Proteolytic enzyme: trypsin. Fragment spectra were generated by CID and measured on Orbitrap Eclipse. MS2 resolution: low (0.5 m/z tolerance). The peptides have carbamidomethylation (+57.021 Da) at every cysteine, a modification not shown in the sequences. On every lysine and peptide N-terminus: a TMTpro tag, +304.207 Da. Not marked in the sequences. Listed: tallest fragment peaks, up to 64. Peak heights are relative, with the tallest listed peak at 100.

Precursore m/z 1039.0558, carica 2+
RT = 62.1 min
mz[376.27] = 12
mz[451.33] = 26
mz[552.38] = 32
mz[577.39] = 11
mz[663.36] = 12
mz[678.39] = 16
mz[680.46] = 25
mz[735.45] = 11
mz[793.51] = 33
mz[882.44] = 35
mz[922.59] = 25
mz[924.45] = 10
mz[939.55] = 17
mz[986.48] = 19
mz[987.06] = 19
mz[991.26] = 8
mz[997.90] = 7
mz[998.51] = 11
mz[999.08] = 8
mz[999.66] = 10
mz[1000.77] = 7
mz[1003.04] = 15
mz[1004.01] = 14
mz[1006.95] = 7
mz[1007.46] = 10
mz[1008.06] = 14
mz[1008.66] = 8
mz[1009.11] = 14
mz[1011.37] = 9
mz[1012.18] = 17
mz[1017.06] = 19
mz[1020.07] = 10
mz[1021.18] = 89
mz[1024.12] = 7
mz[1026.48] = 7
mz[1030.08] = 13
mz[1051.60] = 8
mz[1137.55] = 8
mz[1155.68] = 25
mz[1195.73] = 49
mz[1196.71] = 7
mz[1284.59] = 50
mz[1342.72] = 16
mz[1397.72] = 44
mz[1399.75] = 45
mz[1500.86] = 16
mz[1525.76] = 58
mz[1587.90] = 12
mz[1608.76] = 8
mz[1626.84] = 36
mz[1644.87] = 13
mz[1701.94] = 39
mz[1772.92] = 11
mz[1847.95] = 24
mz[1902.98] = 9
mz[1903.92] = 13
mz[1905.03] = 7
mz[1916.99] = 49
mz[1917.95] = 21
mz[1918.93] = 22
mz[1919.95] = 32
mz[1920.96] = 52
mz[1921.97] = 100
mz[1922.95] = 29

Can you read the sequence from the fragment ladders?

The precursor m/z of 1039.0558 at charge 2+ translates to a neutral mass of 2076.097 Da.

y ladder (C-terminus first), start = water + proton (19.018):
y1 451.33: +432.31 = K(+304.21)
y2 552.38: +101.05 = T
y3 680.46: +128.08 = Q
y4 793.51: +113.05 = L/I
y5 922.59: +129.08 = E
y6 1051.60: +129.01 = E
y8 1195.73: +144.13 = perhaps G + S (order unknown)
y9 1342.72: +146.99 = F
y10 1399.75: +57.03 = G
y11 1500.86: +101.11 = T
y12 1587.90: +87.04 = S
y13 1644.87: +56.97 = G
y14 1701.94: +57.07 = G
From the end of the y ladder to the whole peptide (MH+): 375.16 = A with the terminal +304.21

b ions read from the N-terminal end; the starting point is a proton (1.007):
b1 376.27: +375.26 = A with the terminal +304.21
b 577.39: +201.12 = perhaps N + S (order unknown)
b 678.39: +101.00 = T
b 735.45: +57.06 = G
b 882.44: +146.99 = F
b 939.55: +57.11 = G
b 1026.48: +86.93 = S
b 1155.68: +129.20 = E
b 1284.59: +128.91 = E
b 1397.72: +113.13 = L/I
b 1525.76: +128.04 = Q
b 1626.84: +101.08 = T
Delta mass, final b ion to full peptide (MH+ minus water): 432.25 = K(+304.21)

Calculated mass 2076.098 Da; matched peptide AGGSTGFGSEELQTK. The masses do not tell L from I, so that choice is not read from the ladders.

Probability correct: 99%
Fragment ions: b1 376.27, y1 451.33, y2 552.38, b4 577.39, b5 678.39, y3 680.46, b6 735.45, y4 793.51, b7 882.44, y5 922.59, b8 939.55, a9 998.51, b9 1026.48, prec-18^2+ 1030.08, y6 1051.60, b10-18 1137.55, b10 1155.68, y8 1195.73, y8 isotope 1196.71, b11 1284.59, y9 1342.72, b12 1397.72, y10 1399.75, y11 1500.86, b13 1525.76, y12 1587.90, b14-18 1608.76, b14 1626.84, y13 1644.87, y14 1701.94